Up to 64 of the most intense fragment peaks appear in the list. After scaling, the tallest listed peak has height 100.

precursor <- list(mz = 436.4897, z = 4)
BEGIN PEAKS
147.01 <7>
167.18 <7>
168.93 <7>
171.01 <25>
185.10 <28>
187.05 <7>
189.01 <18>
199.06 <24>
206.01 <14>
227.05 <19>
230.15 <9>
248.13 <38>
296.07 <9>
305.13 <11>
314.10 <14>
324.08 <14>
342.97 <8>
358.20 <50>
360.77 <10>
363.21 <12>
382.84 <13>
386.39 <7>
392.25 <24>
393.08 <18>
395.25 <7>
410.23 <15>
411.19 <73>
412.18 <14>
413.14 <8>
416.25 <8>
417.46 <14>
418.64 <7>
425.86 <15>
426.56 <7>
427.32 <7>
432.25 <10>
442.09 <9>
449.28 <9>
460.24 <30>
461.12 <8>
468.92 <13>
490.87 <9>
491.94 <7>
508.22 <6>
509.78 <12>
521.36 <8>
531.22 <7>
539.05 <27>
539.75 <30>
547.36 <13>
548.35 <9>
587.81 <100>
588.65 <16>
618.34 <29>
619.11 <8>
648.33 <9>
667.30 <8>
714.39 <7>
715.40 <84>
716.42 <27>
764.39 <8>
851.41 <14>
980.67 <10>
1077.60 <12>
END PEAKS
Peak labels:
| m/z | ion |
|---|---|
| 587.81 | y10^2+ |
| 715.40 | y6 |
| 411.19 | y3 |
| 358.20 | y6^2+ |
| 539.75 | y9^2+ |
| 618.34 | y5 |
| 185.10 | y1 |
| 716.42 | y6 isotope |
| 392.25 | y10^3+ |
| 199.06 | b2-H2O |
| 189.01 | a2 |
| 851.41 | y7 |
| 412.18 | y3 isotope |
| 314.10 | y2 |
| 547.36 | y4 |
| 1077.60 | y9 |
| 509.78 | y13^3+ |
| 980.67 | y8 |
| 648.33 | b6-H2O |
| 490.87 | y8^2+ |
| 764.39 | y13^2+ |
| 667.30 | b12^2+ |
| 167.18 | y1-H2O |
| 426.56 | y7^2+ |
Top candidate: ESSEK[+8.0142]PPEK[+8.0142]PAK[+8.0142]PER[+10.0083]
How sure: firm, 99%
Mods: a heavy SILAC label on K5, a heavy SILAC label on K9, a heavy SILAC label on K12 and a heavy SILAC label on R15 | Molecular formula: C49[13C]24H121N11[15N]10O26 | Calculated monoisotopic mass: 1741.9300 Da | Bond coverage: 11 of 14 | Organism: Homo sapiens | Neutral mass: 1741.930 Da

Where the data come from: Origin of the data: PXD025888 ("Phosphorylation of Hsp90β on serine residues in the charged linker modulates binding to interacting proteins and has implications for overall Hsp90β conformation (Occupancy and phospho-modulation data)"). The biological material was derived from Homo sapiens. The mass spectrometer was Orbitrap Fusion. The fragment scans are low resolution (about ±0.5 m/z).